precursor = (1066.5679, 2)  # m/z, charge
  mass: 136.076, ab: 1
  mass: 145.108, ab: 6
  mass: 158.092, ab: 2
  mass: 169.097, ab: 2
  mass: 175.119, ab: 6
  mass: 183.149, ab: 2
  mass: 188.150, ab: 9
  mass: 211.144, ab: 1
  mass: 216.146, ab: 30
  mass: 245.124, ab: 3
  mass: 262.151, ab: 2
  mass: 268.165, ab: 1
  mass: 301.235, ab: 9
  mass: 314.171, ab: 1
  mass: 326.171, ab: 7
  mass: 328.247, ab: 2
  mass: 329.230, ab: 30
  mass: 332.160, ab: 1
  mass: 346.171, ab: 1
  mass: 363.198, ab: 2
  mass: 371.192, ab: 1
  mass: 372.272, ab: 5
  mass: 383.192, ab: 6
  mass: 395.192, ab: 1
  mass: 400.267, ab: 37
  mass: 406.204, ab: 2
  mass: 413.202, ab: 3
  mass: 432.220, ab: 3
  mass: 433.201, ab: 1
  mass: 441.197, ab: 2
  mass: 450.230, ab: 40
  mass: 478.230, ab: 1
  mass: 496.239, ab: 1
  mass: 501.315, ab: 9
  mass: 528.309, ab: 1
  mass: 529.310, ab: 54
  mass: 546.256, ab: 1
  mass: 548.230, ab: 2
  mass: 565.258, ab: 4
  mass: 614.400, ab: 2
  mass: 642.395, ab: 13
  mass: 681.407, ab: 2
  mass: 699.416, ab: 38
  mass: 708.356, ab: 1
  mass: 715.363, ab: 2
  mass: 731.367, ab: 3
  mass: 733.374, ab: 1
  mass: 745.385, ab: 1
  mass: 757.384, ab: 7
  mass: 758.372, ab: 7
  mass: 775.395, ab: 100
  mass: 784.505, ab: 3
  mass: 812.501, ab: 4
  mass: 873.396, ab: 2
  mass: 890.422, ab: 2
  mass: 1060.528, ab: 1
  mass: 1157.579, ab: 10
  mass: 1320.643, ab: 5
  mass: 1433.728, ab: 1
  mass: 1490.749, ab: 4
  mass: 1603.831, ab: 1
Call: [+144.1021]-AIAELGIYPAVDPLDSTSR
Estimated probability: 99%
Other possibilities: none found
Calculated monoisotopic mass: 2131.1283 Da
Mass error: -3.3 ppm
Backbone bonds with an ion: 16 of 18
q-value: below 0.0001
Order not shown by the fragments: A10-V11, P13-L14
Assigned peaks:
mz,ion
175.119,y1
262.151,y2
363.198,y3
450.230,y4
565.258,y5
775.395,y7
890.422,y8
1060.528,y10
1157.579,y11
1320.643,y12
1433.728,y13
1490.749,y14
1603.831,y15
216.146,b1
329.230,b2
400.267,b3
529.310,b4
642.395,b5
699.416,b6
812.501,b7
158.092,y1-NH3
245.124,y2-NH3
346.171,y3-NH3
432.220,y4-H2O
433.201,y4-NH3
548.230,y5-NH3
757.384,y7-H2O
758.372,y7-NH3
873.396,y8-NH3
708.356,y13-H2O(2+)
681.407,b6-H2O
188.150,a1
301.235,a2
372.272,a3
501.315,a4
614.400,a5
784.505,a7
169.097,int(PA)
183.149,int(PL-CO)
211.144,int(PL)
268.165,int(PAV)
314.171,int(IAE)
326.171,int(DPL)
332.160,int(YPA)
371.192,int(AELG)
383.192,int(PAVD)
413.202,int(PLDS)
441.197,int(DPLD)
136.076,Imm-Y
145.108,whole tag

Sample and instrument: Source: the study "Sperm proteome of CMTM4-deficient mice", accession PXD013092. Biological source: Mus musculus. Recorded for this sample: material: sperm; itraq mix: Cmtm4 knockout and wild type. Digestion: trypsin. The instrument was Q Exactive.